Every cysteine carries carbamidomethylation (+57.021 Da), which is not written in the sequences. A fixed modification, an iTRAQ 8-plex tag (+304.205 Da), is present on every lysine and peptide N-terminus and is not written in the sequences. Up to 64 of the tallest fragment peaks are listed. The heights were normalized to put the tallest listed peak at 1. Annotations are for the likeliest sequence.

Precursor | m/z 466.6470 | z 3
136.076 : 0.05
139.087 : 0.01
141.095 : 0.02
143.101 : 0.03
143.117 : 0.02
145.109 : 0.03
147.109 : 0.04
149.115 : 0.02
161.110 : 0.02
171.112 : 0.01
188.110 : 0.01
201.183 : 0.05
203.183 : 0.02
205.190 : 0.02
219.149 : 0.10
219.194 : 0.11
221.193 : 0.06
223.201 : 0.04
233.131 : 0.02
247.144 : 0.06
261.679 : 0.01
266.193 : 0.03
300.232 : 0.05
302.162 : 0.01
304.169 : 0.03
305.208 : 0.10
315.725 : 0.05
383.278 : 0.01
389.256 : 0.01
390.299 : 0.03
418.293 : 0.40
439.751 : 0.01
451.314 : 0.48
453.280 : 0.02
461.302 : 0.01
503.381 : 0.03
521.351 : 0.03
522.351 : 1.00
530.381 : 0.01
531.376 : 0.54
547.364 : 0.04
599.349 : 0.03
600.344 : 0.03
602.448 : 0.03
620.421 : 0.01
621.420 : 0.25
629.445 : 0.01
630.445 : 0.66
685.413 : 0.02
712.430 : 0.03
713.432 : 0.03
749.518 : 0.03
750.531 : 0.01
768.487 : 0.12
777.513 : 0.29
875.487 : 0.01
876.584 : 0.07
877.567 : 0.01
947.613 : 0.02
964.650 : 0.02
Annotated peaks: {"y1": 451.314, "y2": 522.351, "y2^2+": 261.679, "y3": 621.420, "y4": 768.487, "b1": 418.293, "b2": 531.376, "b3": 630.445, "b4": 777.513, "b5": 876.584, "b6": 947.613, "a1": 390.299, "a2": 503.381, "a3": 602.448, "a4": 749.518, "int. VA-CO": 143.117, "int. VA": 171.112, "int. VF-CO": 219.149, "int. VF": 247.144, "cleaved tag": 305.208}
Ranking:
- IIVFVAK (99%)
Modified residues: only the fixed ones
Theoretical neutral mass: 1396.9267 Da
Error: -5.4 ppm
Bond coverage: 6 of 6
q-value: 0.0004
Protein: Helicase C-terminal domain-containing protein (PTTT1_LOCUS30320, A0A8J9SZ15)
Protein positions: 5-11
Species: Phaeodactylum tricornutum
Measured neutral mass: 1396.919 Da

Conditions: Organism(s): Phaeodactylum tricornutum. Conditions of this sample: material: cells. Digest: trypsin. The instrument was LTQ Orbitrap Velos.